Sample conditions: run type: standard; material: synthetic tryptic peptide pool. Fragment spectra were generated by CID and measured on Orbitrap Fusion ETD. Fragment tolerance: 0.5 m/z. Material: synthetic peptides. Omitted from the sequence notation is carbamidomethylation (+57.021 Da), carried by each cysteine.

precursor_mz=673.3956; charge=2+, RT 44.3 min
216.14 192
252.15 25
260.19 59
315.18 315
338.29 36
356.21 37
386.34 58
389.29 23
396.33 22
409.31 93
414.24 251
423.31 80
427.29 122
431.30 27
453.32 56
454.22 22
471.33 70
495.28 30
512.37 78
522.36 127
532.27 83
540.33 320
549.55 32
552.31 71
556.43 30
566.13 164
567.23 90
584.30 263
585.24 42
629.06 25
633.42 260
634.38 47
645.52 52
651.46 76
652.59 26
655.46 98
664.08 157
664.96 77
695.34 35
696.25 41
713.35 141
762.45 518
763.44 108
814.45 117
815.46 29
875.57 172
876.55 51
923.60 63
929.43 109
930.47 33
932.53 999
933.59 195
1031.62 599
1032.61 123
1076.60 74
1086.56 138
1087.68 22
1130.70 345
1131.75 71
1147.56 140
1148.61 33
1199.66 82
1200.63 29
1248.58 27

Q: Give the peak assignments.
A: 260.19 [y2 +IK] | 423.31 [y3 +Y] | 633.42 [y5 +PL] | 762.45 [y6 +E] | 875.57 [y7 +I] | 932.53 [y8 +G] | 1031.62 [y9 +V] | 1130.70 [y10 +V] | 566.13 [y10^2+] | 216.14 [b2 +SQ] | 315.18 [b3 +V] | 414.24 [b4 +V] | 471.33 [b5 +G] | 584.30 [b6 +I] | 713.35 [b7 +E] | 923.60 [b9 +PL] | 1086.56 [b10 +Y] | 1199.66 [b11 +I] | 396.33 [b4-18] | 453.32 [b5-18] | 695.34 [b7-18] | 386.34 [a4] | 556.43 [a6] | 585.24 [b6 M+1] | 634.38 [y5 M+1] | 763.44 [y6 M+1] | 876.55 [y7 M+1] | 933.59 [y8 M+1] | 1032.61 [y9 M+1] | 1087.68 [b10 M+1] | 1131.75 [y10 M+1] | 1200.63 [b11 M+1]

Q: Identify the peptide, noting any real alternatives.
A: SQVVGIEPLYIK
Match probability: 0.99

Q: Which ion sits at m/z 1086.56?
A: m/z 1086.56 = b10; the first 10 residues (SQVVGIEPLY), charge 1+.

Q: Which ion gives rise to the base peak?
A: Ion y8 is the peak at m/z 932.53: the last 8 residues (GIEPLYIK), charge 1+.